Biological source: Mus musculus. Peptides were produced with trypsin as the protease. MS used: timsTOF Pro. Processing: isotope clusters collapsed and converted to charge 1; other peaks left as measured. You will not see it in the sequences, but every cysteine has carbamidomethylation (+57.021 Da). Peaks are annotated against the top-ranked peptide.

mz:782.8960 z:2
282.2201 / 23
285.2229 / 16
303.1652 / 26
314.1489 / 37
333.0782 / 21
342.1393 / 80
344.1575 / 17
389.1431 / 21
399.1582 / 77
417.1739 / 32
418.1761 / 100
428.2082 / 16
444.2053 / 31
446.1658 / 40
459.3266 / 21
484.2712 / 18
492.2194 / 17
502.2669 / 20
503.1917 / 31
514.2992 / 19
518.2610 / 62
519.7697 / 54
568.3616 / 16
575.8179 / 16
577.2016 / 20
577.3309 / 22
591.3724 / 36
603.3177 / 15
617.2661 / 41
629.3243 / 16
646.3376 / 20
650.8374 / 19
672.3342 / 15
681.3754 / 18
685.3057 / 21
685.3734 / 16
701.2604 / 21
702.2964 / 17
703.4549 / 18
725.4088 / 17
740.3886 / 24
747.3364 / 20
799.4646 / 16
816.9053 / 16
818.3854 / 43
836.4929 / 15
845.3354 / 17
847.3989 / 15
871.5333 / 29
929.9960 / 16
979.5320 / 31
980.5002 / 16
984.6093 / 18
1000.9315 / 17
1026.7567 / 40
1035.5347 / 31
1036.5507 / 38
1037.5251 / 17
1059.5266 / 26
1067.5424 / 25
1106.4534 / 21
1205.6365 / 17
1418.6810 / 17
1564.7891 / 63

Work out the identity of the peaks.
342.14 -> b3-H2O, 399.16 -> b4-H2O, 518.26 -> y9++, 417.17 -> b4, 1035.53 -> y9, 459.33 -> y4, 1106.45 -> b10, 703.45 -> y6, 702.30 -> b7, 1418.68 -> b13, 1205.64 -> y11, 603.32 -> y11++

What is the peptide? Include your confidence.
[-17.0265]-QFTGLGDCIMKIAK
ID confidence: 99%